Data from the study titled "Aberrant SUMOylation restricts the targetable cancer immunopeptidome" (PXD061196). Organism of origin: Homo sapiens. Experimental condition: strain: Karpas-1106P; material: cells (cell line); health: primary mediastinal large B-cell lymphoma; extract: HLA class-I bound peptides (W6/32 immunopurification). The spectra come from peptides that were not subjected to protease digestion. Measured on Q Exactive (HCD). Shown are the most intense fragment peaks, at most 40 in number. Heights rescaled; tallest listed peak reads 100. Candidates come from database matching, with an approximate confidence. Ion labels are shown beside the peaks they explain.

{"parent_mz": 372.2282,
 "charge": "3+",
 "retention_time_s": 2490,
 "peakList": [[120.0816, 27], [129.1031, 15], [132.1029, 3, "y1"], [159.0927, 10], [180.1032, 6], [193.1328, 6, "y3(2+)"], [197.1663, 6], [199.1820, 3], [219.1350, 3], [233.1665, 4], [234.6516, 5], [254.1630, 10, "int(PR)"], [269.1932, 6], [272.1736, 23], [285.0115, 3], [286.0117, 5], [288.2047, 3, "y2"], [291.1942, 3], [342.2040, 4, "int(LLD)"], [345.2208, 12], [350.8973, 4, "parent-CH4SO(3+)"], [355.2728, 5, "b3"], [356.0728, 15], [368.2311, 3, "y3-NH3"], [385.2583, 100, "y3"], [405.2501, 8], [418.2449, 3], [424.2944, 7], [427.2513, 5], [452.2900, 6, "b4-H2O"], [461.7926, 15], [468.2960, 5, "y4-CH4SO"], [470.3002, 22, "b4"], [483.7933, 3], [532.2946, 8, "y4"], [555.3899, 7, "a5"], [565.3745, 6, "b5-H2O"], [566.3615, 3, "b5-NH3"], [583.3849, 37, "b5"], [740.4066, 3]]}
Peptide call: KLLDLM(+15.99)PRL
Conf.: 0.99
Error: +4.3 ppm | Bonds covered: 6 of 8 | Neutral mass: 1113.663 Da